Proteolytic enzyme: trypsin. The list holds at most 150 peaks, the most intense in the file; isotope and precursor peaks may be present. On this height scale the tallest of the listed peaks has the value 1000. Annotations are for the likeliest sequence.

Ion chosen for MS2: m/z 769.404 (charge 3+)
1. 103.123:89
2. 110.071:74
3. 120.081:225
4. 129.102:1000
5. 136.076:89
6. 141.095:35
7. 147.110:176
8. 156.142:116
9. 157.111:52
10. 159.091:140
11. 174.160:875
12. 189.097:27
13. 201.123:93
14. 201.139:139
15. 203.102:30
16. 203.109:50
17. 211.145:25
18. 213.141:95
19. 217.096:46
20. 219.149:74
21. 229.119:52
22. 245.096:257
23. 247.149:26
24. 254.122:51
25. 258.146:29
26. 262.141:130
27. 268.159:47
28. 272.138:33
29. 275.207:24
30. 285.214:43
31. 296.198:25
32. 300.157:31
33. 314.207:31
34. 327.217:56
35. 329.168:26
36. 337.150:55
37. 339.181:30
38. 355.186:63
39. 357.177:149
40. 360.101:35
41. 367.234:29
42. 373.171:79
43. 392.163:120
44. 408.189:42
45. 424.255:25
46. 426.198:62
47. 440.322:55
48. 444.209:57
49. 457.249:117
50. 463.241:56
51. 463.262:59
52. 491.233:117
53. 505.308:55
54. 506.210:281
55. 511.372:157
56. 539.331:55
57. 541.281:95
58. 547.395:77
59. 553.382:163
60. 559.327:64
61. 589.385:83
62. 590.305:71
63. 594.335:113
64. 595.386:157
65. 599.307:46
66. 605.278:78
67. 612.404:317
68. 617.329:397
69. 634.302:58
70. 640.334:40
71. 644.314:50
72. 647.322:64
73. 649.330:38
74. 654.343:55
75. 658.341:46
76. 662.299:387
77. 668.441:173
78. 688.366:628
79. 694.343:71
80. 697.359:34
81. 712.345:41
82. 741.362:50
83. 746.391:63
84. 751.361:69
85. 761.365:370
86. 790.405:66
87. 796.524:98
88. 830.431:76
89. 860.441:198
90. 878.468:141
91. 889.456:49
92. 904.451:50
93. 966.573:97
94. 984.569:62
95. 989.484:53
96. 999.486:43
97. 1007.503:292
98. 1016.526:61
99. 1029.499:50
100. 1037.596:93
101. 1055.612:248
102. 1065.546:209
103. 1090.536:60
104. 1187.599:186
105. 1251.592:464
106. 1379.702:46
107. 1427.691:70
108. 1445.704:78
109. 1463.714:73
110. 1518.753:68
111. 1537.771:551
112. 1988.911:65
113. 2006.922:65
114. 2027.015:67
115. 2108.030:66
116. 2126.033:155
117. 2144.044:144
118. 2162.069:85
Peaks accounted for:
120.081: immonium F
129.102: y1-H2O
147.110: y1
211.145: b2-NH3
245.096: y4-NH3^2+
262.141: y2
296.198: int. VIT-H2O
314.207: int. VIT
357.177: int. TAPS
360.101: int. N(deam)ED
373.171: y3-H2O
392.163: int. PM(ox)F
440.322: b4
444.209: int. PSSTA
491.233: int. PM(ox)FV
506.210: y4
590.305: int. PM(ox)FVV
595.386: b6-NH3
605.278: y5
612.404: b6
647.322: int. PM(ox)FVVG
662.299: y6
712.345: y13^2+
761.365: y7
860.441: y8
966.573: b10-H2O
984.569: b10
989.484: y9-H2O
1007.503: y9
1037.596: b11-H2O
1055.612: b11
1090.536: y10-CH4SO
1187.599: y11-CH4SO
1251.592: y11
2027.015: b20-H2O
Matches:
#1 KVVITAPSSTAPM(ox)FVVGVN(deam)EDK	80%
#2 KVVITAPSSTAP(ox)MFVVGVN(deam)EDK	15%
Precursor neutral mass: 2305.190 Da